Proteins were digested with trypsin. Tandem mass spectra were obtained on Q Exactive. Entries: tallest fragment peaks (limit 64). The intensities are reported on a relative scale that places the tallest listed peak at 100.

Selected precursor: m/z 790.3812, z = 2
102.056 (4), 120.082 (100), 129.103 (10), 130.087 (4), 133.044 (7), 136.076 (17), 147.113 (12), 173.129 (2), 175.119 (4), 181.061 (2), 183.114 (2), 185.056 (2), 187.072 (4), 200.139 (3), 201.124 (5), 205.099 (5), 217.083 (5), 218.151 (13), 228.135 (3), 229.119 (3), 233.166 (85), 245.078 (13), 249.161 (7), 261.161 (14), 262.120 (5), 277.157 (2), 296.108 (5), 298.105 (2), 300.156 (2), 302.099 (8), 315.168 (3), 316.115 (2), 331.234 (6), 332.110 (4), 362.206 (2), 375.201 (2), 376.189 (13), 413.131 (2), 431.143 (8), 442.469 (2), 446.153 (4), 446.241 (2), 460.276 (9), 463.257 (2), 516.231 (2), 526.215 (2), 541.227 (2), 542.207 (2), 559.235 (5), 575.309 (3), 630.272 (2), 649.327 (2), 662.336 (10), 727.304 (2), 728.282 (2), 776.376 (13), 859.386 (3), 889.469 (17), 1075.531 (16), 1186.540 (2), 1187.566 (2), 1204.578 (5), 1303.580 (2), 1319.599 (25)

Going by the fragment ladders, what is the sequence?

Precursor m/z = 790.3812, charge = 2+, neutral mass = 1578.748 Da.

y series, C-terminal residue first, counted from water plus a proton (19.018):
y1 147.113: +128.095 = K
y2 218.151: +71.038 = A
y3 331.234: +113.083 = L/I
y4 460.276: +129.042 = E
y5 575.309: +115.033 = D
y6 662.336: +87.027 = S
y7 776.376: +114.040 = N
y8 889.469: +113.093 = L/I
y? 1075.531: +186.062 = possibly W, or A + D, or E + G (order not shown)
y? 1204.578: +129.047 = E
y? 1319.599: +115.021 = D
From the last y ion to the whole peptide (MH+): 260.16 = possibly F + L/I (order not shown)

Start at 1.007 (a proton) and follow the b series from the N-terminus:
b2 261.161: +260.154 = possibly F + L/I (order not shown)
b3 376.189: +115.028 = D

These singly charged ions give only part of the sequence: [260.154 Da]DE[186.062 Da]LNSDELAK. Each L may be isoleucine.

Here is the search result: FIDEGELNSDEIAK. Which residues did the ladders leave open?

FI weighs 260.152, for the gap of 260.154.
GE weighs 186.064, for the gap of 186.062.
The peptide's calculated mass is 1578.741 Da.

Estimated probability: 99%
Annotated peaks:
y1	147.113
y2	218.151
y3	331.234
y4	460.276
y5	575.309
y6	662.336
y7	776.376
y8	889.469
y10	1075.531
y11	1204.578
y12	1319.599
b2	261.161
b3	376.189
y1-18	129.103
y1-17	130.087
y2-18	200.139
y2-17	201.124
a2	233.166
int(EG)	187.072
int(DE-28)	217.083
int(LN)	228.135
int(ID)	229.119
int(DE)	245.078
int(EGE-18)	298.105
int(GEL)	300.156
int(DEG)	302.099
int(LNS)	315.168
int(EGE)	316.115
int(SDE)	332.110
int(DEGE)	431.143
int(NSDE)	446.153
imm(E)	102.056
imm(F)	120.082